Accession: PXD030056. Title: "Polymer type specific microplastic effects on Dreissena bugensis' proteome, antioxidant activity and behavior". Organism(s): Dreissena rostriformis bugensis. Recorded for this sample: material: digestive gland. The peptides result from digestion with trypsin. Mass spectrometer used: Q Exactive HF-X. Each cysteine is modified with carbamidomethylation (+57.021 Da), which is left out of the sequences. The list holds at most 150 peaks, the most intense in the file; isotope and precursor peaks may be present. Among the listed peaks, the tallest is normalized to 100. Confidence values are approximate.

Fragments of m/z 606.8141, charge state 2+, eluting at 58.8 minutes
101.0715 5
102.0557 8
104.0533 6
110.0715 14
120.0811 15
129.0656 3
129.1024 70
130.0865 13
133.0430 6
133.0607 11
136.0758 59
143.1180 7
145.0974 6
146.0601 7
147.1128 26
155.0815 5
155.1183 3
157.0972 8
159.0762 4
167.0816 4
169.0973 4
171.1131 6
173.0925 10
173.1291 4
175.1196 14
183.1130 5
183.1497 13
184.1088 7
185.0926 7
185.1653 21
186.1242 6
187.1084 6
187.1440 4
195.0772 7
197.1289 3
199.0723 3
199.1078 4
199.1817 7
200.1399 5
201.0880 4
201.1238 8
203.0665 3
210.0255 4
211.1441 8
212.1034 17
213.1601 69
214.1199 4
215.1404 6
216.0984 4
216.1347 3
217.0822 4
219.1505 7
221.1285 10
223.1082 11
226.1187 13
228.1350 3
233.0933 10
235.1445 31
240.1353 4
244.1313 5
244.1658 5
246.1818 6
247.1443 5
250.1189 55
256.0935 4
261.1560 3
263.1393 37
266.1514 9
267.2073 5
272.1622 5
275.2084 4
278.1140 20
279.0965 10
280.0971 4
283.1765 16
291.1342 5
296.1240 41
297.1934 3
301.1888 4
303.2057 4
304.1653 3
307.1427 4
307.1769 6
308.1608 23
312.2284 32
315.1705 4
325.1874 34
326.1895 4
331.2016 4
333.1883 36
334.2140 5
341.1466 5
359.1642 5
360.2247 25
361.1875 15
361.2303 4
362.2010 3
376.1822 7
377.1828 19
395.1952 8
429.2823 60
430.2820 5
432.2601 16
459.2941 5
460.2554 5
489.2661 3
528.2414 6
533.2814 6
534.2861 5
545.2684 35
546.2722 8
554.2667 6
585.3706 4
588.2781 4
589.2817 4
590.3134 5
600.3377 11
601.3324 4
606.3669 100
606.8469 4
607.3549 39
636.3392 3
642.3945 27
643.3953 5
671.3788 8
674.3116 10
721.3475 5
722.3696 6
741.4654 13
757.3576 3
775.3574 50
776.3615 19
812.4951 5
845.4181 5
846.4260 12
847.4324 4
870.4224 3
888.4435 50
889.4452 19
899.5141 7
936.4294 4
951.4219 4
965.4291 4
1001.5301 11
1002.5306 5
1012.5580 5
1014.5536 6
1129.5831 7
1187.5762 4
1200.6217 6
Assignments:
* 175.1196 = y1
* 333.1883 = y3
* 545.2684 = y5
* 674.3116 = y6
* 775.3574 = y7
* 888.4435 = y8
* 1001.5301 = y9
* 212.1034 = b2
* 325.1874 = b3
* 528.2414 = y5-NH3
* 195.0772 = b2-NH3
* 307.1769 = b3-H2O
* 308.1608 = b3-NH3
* 184.1088 = a2
* 297.1934 = a3
* 102.0557 = immonium E
* 326.1895 = b3 isotope
* 546.2722 = y5 isotope
* 776.3615 = y7 isotope
* 889.4452 = y8 isotope
* 1002.5306 = y9 isotope
Peptide: NPIITEPDGTR
How sure: 0.99
Other candidates: none in contention
Molecular formula: C51H85N15O19; Theoretical neutral mass: 1211.6146 Da; Precursor mass error: -0.8 ppm; Explained intensity: 21%; Backbone bonds with an ion: 7 of 10; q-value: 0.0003; Precursor neutral mass: 1211.614 Da; Stretches of unproven order: N1-P2, P7-D8, G9-T10